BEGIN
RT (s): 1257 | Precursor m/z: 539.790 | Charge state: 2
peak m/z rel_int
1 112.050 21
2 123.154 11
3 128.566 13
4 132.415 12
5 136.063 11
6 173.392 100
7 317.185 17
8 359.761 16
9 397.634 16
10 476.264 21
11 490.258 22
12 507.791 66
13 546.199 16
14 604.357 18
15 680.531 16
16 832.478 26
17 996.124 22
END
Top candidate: VM(+15.99)VEKPFGR
Conf.: 0.99
Modifications: oxidation on M2; Chemical formula: C48H79N13O13S; Monoisotopic mass: 1077.5641 Da; Intensity explained: 36%; Bonds covered: 4 of 8; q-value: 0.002; Measured neutral mass: 1077.565 Da; Residues the ladder does not order: V3-E4, P6-R9
Peak labels: 507.79 prec-CH4SO++, 832.48 y7+, 490.26 y8++, 476.26 y4+, 604.36 y5+

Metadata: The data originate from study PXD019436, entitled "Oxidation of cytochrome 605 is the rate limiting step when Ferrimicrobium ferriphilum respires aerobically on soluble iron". Organism of origin: Ferrimicrobium acidiphilum DSM 19497. Protein cleavage by trypsin. These are HCD spectra acquired on Orbitrap Fusion.